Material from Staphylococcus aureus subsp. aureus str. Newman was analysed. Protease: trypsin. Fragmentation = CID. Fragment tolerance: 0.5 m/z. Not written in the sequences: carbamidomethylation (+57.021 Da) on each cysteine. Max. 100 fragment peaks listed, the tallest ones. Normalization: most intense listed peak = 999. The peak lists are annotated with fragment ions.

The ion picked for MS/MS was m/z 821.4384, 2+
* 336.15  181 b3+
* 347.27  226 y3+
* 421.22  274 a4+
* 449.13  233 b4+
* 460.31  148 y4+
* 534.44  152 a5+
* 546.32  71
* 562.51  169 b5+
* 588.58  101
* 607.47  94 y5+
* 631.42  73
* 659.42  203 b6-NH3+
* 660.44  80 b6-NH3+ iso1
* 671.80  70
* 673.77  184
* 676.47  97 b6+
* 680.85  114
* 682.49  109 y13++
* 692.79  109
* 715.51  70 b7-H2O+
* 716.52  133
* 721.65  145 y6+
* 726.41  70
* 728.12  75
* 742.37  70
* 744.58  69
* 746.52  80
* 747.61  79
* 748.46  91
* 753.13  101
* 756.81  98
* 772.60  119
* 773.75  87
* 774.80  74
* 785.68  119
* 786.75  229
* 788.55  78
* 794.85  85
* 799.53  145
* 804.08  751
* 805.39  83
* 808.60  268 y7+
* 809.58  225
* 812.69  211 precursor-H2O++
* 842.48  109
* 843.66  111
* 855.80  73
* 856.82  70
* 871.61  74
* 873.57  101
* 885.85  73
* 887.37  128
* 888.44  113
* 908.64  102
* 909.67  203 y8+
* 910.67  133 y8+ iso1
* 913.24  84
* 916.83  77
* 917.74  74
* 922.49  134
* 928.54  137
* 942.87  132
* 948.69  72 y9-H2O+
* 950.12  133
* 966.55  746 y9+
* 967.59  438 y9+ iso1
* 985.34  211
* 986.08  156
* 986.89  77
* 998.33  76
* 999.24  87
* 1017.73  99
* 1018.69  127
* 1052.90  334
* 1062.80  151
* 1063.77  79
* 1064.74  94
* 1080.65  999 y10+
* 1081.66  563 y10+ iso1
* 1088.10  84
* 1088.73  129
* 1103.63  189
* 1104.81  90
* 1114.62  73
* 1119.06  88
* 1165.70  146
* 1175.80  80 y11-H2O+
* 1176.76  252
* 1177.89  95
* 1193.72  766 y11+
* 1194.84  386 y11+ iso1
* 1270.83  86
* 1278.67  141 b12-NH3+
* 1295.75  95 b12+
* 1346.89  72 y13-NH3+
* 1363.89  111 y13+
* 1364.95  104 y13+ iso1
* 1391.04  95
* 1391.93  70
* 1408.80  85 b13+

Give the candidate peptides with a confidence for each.
FMGILNGTSNFILSK [0.99]